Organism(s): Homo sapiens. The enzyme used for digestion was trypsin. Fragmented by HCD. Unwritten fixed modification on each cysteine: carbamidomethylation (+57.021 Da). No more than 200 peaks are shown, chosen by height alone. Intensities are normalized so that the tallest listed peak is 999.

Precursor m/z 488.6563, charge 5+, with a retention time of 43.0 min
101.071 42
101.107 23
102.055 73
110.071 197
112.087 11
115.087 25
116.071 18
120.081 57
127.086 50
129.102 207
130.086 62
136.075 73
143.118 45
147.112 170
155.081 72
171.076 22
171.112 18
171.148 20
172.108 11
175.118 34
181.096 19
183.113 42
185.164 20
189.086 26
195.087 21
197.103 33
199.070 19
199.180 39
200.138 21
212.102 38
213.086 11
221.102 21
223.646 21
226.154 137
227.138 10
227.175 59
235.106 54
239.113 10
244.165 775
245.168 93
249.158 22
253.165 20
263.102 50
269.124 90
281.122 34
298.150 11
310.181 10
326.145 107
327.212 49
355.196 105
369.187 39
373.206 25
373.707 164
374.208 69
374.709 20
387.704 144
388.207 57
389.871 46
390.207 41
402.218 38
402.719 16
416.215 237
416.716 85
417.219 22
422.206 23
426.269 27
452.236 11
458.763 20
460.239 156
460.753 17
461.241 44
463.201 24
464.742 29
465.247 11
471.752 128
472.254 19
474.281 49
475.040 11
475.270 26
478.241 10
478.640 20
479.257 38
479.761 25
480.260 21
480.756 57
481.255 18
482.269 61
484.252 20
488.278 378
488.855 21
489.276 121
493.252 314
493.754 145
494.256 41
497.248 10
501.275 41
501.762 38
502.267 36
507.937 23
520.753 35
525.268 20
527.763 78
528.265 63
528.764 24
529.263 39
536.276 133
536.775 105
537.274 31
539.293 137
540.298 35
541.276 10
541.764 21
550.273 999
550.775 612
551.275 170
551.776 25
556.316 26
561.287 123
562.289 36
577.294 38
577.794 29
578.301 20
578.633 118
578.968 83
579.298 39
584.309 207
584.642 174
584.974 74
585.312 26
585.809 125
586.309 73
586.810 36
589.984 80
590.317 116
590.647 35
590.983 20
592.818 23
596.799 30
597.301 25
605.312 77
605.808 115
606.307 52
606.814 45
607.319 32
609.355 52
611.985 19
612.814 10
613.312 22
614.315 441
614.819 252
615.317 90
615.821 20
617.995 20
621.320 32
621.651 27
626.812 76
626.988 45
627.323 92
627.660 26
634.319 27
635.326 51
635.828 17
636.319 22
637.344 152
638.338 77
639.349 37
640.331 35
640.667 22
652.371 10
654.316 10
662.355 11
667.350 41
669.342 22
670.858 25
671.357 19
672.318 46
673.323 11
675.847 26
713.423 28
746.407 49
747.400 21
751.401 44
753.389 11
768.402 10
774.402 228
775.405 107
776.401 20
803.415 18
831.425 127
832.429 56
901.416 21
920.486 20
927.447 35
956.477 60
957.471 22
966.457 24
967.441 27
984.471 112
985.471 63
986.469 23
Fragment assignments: 147.112 [y1 +K], 244.165 [y2 +P], 373.206 [y3 +E], 460.239 [y4 +S], 561.287 [y5 +T], 901.416 [y8 +PDQ], 585.809 [y10++ +IR], 614.315 [y11++ +G], 670.858 [y12++ +L], 327.212 [b3 +GRL], 474.281 [b4 +F], 637.344 [b5 +Y], 774.402 [b6 +H], 387.704 [b6++], 831.425 [b7 +G], 416.215 [b7++], 464.742 [b8++ +P], 493.252 [b9++ +G], 550.273 [b10++ +N], 635.326 [b12++ +LG], 584.309 [b16+++], 626.988 [b17+++ +Q], 129.102 [y1-H2O], 130.086 [y1-NH3], 226.154 [y2-H2O], 227.138 [y2-NH3], 355.196 [y3-H2O], 672.318 [y6-NH3], 520.753 [y9-NH3++], 577.294 [y10-NH3++], 605.312 [y11-H2O++], 605.808 [y11-NH3++], 197.103 [b2-NH3], 484.252 [b9-H2O++], 541.764 [b10-NH3++], 626.812 [b12-NH3++], 746.407 [a6], 127.086 [int. GP-CO], 143.118 [int. LG-CO], 155.081 [int. GP], 171.076 [int. TS-H2O], 171.112 [int. LG], 189.086 [int. TS], 195.087 [int. HG], 212.102 [int. GPG], 213.086 [int. PD], 269.124 [int. PGN], 326.145 [int. GPGN], 369.187 [int. RPD], 482.269 [int. IRPD], 497.248 [int. RPDQ], 101.071 [Imm-Q], 101.107 [Imm-K], 102.055 [Imm-E], 110.071 [Imm-H], 112.087 [Imm-R-NH3], 120.081 [Imm-F], 136.075 [Imm-Y], 245.168 [y2 M+1], 388.207 [b6++ M+1], 416.716 [b7++ M+1], 417.219 [b7++ M+2], 461.241 [y4 M+1], 465.247 [b8++ M+1], 493.754 [b9++ M+1], 494.256 [b9++ M+2], 550.775 [b10++ M+1], 551.275 [b10++ M+2], 551.776 [b10++ M+3], 562.289 [y5 M+1], 577.794 [y10-NH3++ M+1], 578.301 [y10-NH3++ M+2], 584.642 [b16+++ M+1], 584.974 [b16+++ M+2], 585.312 [b16+++ M+3], 586.309 [y10++ M+1], 586.810 [y10++ M+2], 606.307 [y11-NH3++ M+1], 606.814 [y11-NH3++ M+2], 607.319 [y11-NH3++ M+3], 614.819 [y11++ M+1], 615.317 [y11++ M+2], 615.821 [y11++ M+3], 627.323 [b17+++ M+1], 627.660 [b17+++ M+2], 635.828 [b12++ M+1], 671.357 [y12++ M+1], 673.323 [y6-NH3 M+1], 775.405 [b6 M+1], 832.429 [b7 M+1]
Possible sequences:
1) GRLFYHGPGNLGIRPDQTSEPK (confident, 99%)
Modified residues: none
Mass error: -0.2 ppm
Bonds covered: 17 of 21
Protein: NADH-cytochrome b5 reductase 2 (CYB5R2, Q6BCY4)
Location: 122-143
Order not fixed by the main ion series: G1-L3, I13-R14, P15-D16